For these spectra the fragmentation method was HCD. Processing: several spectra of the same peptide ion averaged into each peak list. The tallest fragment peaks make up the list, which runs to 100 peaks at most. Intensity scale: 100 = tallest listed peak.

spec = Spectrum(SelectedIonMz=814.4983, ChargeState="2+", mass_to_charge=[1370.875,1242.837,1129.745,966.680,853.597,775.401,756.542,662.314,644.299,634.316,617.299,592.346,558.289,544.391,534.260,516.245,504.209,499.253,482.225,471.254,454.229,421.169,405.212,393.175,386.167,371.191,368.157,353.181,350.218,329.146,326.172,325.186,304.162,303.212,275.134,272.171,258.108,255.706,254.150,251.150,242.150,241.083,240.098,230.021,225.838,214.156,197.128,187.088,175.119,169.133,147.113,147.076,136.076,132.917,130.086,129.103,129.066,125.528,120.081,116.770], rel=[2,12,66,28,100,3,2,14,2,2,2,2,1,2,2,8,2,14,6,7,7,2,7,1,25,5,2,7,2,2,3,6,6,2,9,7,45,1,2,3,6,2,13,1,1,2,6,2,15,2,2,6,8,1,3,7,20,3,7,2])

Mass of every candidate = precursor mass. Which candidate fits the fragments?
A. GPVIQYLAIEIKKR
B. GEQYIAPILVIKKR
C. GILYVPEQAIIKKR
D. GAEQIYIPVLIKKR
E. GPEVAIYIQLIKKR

Option D. Looking at matched b and y ions, we get 4 for A, 6 for B, 3 for C, 15 for D and 4 for E.

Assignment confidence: almost certain
Peak labels:
mz,ion
175.12,y1
303.21,y2
544.39,y4
756.54,y6
853.60,y7
966.68,y8
1129.75,y9
1242.84,y10
1370.88,y11
129.07,b2
258.11,b3
386.17,b4
499.25,b5
662.31,b6
775.40,b7
240.10,b3-H2O
368.16,b4-H2O
482.23,b5-NH3
644.30,b6-H2O
471.25,a5
634.32,a6
169.13,internal PV-CO
197.13,internal PV
214.16,internal QI-CO
242.15,internal QI
329.15,internal AEQ
353.18,internal EQI-H2O
371.19,internal EQI
405.21,internal QIY
534.26,internal EQIY
136.08,immonium Y